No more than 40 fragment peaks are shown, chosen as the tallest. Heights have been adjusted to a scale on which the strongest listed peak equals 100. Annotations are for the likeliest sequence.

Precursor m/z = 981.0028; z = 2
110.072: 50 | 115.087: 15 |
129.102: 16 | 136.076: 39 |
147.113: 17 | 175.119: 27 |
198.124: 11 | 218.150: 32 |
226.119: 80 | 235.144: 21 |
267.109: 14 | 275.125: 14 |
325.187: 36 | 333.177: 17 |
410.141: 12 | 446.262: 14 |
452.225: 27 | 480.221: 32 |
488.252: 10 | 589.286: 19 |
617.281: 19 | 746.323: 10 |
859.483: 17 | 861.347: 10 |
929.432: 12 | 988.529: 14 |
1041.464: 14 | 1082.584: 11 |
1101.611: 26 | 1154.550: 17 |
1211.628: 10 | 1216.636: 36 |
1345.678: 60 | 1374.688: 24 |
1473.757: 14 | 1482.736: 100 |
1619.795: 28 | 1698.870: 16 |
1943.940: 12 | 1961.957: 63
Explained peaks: y1 +K at 147.113; y2 +A at 218.150; y3 +D at 333.177; y4 +I at 446.262; y10 at 1082.584; y11 +E at 1211.628; y12 +Y at 1374.688; y13 +V at 1473.757; y15 +PQ at 1698.870; b4 at 488.252; y1-H2O at 129.102; a2 at 235.144; internal PQV at 325.187; imm(H) at 110.072; imm(Y) at 136.076
Candidate: VYPQVYESEHALVIDAK - almost certain
Mods: none; Elemental formula: C90H137N21O28; Precursor error: -1.6 ppm; Order taken from the database: V1-Y2, P3-Q4, S8-V13

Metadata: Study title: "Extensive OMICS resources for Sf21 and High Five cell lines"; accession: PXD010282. Species listed for the study: Spodoptera frugiperda and Trichoplusia ni. Conditions of this sample: strain: Sf21; material: cells; extract: tryptic peptides, high pH reversed-phase prefractionated; method: MaxQuant Andromeda peak list, HCD FTMS. Enzyme: trypsin. Peaks come from MaxQuant's processed lists, in which most multiply charged fragments are given as 1+.